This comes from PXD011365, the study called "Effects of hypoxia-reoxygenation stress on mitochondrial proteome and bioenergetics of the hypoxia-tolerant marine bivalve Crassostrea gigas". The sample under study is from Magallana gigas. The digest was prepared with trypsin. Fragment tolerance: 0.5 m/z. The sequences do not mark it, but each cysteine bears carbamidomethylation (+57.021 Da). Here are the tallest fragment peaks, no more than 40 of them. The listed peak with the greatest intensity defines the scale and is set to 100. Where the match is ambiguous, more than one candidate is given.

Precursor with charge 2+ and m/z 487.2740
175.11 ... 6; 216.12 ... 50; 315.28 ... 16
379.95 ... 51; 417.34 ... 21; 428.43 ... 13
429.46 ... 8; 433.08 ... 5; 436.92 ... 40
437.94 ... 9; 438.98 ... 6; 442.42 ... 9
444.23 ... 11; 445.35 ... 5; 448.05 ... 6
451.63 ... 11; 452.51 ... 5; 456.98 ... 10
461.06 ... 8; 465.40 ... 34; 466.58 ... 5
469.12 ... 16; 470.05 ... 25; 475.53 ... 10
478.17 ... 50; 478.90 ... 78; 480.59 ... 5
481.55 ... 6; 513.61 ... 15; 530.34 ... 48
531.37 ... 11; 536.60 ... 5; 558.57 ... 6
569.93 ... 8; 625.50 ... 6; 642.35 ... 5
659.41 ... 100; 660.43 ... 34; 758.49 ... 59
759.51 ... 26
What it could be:
1) TNVEINKR (prob. 0.99)
Error: -1.8 ppm | Share of listed intensity explained: 63% | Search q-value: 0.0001 | Observed mass: 972.533 Da
Fragment annotation:
mz,ion
175.11,y1
417.34,y3
530.34,y4
659.41,y5
758.49,y6
379.95,y6++
436.92,y7++
216.12,b2
315.28,b3
444.23,b4
642.35,y5-NH3
478.17,precursor-H2O++
531.37,y4 isotope
660.43,y5 isotope
759.51,y6 isotope